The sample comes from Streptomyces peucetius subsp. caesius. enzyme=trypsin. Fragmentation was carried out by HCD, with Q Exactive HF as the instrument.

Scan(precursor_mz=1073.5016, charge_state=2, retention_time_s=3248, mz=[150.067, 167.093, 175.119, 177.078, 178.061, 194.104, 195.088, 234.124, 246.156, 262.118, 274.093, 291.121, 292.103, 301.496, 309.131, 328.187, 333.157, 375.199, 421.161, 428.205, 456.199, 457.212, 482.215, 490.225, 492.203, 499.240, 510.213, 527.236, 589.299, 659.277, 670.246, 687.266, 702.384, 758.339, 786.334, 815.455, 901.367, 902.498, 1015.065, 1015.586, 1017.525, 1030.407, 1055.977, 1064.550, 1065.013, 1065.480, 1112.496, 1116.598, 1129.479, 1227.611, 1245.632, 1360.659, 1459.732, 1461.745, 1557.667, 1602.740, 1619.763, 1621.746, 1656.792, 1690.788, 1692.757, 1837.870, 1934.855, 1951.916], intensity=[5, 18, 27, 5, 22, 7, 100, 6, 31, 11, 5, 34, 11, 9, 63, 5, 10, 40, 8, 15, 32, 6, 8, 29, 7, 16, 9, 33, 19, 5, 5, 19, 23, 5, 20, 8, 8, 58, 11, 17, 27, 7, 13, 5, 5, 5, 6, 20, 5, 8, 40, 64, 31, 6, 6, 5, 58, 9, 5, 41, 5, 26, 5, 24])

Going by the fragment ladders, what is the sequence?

For precursor m/z 1073.5016 and charge 2+: neutral mass 2144.989 Da.

y ions: C-terminus first, starting mass water plus a proton (19.018):
y1 175.119: +156.101 = R
y2 246.156: +71.037 = A
y3 375.199: +129.043 = E
y4 490.225: +115.026 = D
y5 589.299: +99.074 = V
y6 702.384: +113.085 = L/I
y7 815.455: +113.071 = L/I
y8 902.498: +87.043 = S
y9 1017.525: +115.027 = D
y10 1116.598: +99.073 = V
y11 1245.632: +129.034 = E
y12 1360.659: +115.027 = D
y13 1459.732: +99.073 = V
y14 1619.763: +160.031 = C(+57.02)
y15 1690.788: +71.025 = A
y16 1837.870: +147.082 = F
y17 1951.916: +114.046 = N
Remainder from the last y ion to MH+: 194.08 = a gap consistent with G + H

The b ladder begins at 1.007 (a proton) and is read from the N-terminus:
b2 195.088: +194.081 = a gap consistent with G + H
b3 309.131: +114.043 = N
b4 456.199: +147.068 = F
b5 527.236: +71.037 = A
b6 687.266: +160.030 = C(+57.02)
b7 786.334: +99.068 = V
b8 901.367: +115.033 = D
b9 1030.407: +129.040 = E
b10 1129.479: +99.072 = V
b 1656.792: +527.313 = a gap, left open

Together the steps give [gap 194.081]NFAC[Carbamidomethyl]VDEVDSLLVDEAR, with each open stretch written as its mass. Each L may be isoleucine.

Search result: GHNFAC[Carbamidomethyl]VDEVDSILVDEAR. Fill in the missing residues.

Gap 194.081 -> GH (194.080)
Whole peptide: calculated 2144.980 Da, measured 2144.989.

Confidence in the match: 99%
Peak labels:
| m/z | ion |
|---|---|
| 175.119 | y1 |
| 246.156 | y2 |
| 375.199 | y3 |
| 490.225 | y4 |
| 589.299 | y5 |
| 702.384 | y6 |
| 815.455 | y7 |
| 902.498 | y8 |
| 1017.525 | y9 |
| 1116.598 | y10 |
| 1245.632 | y11 |
| 1360.659 | y12 |
| 1459.732 | y13 |
| 1619.763 | y14 |
| 1690.788 | y15 |
| 1837.870 | y16 |
| 1951.916 | y17 |
| 195.088 | b2 |
| 309.131 | b3 |
| 456.199 | b4 |
| 527.236 | b5 |
| 687.266 | b6 |
| 786.334 | b7 |
| 901.367 | b8 |
| 1030.407 | b9 |
| 1129.479 | b10 |
| 1656.792 | b15 |
| 1227.611 | y11-H2O |
| 1602.740 | y14-NH3 |
| 1934.855 | y17-NH3 |
| 177.078 | b2-H2O |
| 291.121 | b3-H2O |
| 292.103 | b3-NH3 |
| 510.213 | b5-NH3 |
| 670.246 | b6-NH3 |
| 167.093 | a2 |
| 428.205 | a4 |
| 499.240 | a5 |
| 659.277 | a6 |
| 758.339 | a7 |
| 234.124 | internal-NF-CO |
| 262.118 | internal-NF |
| 328.187 | internal-LVD |
| 333.157 | internal-NFA |